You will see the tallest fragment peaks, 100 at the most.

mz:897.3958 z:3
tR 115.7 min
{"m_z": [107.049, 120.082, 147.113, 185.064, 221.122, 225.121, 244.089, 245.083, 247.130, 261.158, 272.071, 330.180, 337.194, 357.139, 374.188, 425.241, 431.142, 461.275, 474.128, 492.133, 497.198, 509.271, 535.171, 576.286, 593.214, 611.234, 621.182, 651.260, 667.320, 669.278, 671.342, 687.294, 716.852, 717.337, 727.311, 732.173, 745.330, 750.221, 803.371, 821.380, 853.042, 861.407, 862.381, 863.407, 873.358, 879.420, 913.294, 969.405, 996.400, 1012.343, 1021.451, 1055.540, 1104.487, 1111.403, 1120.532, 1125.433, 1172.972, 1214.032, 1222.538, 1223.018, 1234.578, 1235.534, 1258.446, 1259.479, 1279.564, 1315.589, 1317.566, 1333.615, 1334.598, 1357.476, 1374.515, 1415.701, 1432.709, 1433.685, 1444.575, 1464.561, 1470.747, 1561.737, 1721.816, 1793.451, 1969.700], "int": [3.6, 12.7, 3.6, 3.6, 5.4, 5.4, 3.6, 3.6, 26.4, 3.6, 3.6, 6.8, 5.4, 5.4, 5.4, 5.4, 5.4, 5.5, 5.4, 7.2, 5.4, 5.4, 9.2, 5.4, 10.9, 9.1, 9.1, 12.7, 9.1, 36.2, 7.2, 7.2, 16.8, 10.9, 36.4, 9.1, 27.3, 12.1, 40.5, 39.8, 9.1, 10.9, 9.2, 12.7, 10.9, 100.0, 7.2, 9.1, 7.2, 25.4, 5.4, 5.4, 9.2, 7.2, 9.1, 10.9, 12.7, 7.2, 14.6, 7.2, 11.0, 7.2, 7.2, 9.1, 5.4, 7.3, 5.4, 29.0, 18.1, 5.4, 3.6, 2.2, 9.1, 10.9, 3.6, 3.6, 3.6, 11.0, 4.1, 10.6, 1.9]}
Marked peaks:
247.130  y2 +LD
969.405  y8
461.275  b4
863.407  b8
1120.532  b11 +GAE
1234.578  b12 +N
1333.615  b13 +V
1432.709  b14 +V
1561.737  b15 +E
1111.403  y9-18
330.180  b3-18
120.082  imm F
Call: VTFLDGETGAENVVEC[+57.0215]SDEEYVLD
Probability: 0.90
Formula: C114H172N26O47S | Monoisotopic mass: 2689.1589 Da | Explained intensity: 16% | Bonds covered: 9 of 23 | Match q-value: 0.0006 | Neutral mass: 2689.166 Da | Order not shown by the fragments: V1-L4, D5-T8, G9-E11, S17-V22, L23-D24

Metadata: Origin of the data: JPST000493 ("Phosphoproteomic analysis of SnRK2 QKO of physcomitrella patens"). Enzymatic digestion was performed using trypsin. Instrument | TripleTOF 5600.